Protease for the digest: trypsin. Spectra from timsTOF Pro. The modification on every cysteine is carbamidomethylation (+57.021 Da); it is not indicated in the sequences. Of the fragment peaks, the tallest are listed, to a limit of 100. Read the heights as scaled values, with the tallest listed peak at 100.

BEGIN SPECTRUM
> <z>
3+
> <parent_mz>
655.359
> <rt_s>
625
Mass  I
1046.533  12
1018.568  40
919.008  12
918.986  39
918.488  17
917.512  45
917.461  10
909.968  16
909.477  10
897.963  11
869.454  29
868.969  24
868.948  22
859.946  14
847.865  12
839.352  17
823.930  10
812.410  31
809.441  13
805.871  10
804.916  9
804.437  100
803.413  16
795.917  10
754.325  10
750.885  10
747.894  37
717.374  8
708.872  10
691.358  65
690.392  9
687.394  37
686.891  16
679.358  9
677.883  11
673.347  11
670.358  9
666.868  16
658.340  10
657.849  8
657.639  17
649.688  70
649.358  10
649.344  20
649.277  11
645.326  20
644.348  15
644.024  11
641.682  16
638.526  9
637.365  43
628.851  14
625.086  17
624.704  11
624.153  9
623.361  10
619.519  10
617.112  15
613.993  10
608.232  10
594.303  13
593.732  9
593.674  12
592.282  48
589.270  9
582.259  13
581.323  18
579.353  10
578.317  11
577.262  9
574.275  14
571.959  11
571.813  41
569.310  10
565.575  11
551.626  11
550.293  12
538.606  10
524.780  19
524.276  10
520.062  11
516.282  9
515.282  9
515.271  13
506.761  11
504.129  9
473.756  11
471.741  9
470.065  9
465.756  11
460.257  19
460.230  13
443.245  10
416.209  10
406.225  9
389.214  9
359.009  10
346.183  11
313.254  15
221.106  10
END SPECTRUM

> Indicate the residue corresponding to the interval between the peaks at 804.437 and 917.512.
The separation is 113.075, consistent with leucine or isoleucine (L/I) at residue mass 113.084.

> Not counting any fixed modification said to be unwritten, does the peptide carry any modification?
No, there is none to report.

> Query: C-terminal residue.
Residue: lysine (K).

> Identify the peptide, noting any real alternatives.
KVLEHTTHTLLVGESATK [firm, 99%]

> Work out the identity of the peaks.
* 804.437 = y8
* 649.688 = precursor-NH3+++
* 691.358 = y7
* 592.282 = y6
* 917.512 = y9
* 637.365 = b11++
* 571.813 = b10-H2O++
* 1018.568 = y10
* 747.894 = y14++
* 812.410 = y15++
* 868.969 = y16++
* 918.488 = y17++
* 909.968 = y17-NH3++
* 686.891 = b12++
* 803.413 = y15-H2O++
* 313.254 = a3
* 859.946 = y16-H2O++
* 628.851 = y12++
* 574.275 = y6-H2O
* 809.441 = b7
* 473.756 = b8++
* 346.183 = y7++
* 677.883 = b12-H2O++
* 673.347 = y7-H2O
* 578.317 = y11++
* 569.310 = y11-H2O++
* 524.276 = b9++
* 649.358 = precursor-H2O+++
* 909.477 = b17++
* 679.358 = y13++
* 670.358 = y13-H2O++
* 406.225 = y4
* 690.392 = b6-H2O
* 515.282 = b9-H2O++

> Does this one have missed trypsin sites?
1, on the C-terminal side of K1.

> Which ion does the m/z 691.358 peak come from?
m/z 691.358, ion y7, the last 7 residues (VGESATK), charge 1+.

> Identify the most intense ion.
The signal at m/z 804.437 is annotated y8: the last 8 residues (LVGESATK), charge 1+.